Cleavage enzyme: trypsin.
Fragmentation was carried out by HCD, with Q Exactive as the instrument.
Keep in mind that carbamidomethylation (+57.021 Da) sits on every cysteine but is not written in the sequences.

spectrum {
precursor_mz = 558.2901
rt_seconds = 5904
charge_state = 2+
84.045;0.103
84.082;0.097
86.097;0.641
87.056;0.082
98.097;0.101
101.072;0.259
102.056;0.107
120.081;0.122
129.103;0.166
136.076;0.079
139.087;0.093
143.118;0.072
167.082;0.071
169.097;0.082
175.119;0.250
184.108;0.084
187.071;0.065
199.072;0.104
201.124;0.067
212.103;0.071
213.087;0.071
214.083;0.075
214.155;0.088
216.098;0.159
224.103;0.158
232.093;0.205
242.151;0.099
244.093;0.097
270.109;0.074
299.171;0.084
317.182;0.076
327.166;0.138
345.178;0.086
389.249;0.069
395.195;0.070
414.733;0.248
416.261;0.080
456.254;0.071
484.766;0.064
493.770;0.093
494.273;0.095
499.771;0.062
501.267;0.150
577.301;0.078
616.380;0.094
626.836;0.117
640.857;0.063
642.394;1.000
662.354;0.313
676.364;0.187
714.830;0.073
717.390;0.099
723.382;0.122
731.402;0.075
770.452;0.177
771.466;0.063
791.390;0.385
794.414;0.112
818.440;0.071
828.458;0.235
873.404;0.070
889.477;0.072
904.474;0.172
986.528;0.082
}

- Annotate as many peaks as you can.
  84.05 (imm. E-H2O), 86.10 (imm. L/I), 101.07 (imm. Q), 102.06 (a1), 175.12 (y1), 187.07 (b2), 270.11 (b3-H2O), 414.73 (y7^2), 416.26 (y3), 456.25 (y8-H2O^2), 484.77 (y9-H2O^2), 493.77 (y9^2), 494.27 (y9^2+i), 616.38 (y5), 731.40 (y6), 828.46 (y7), 986.53 (y9)

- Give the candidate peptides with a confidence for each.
  EGTPDSILQR
Confidence in the match: very strong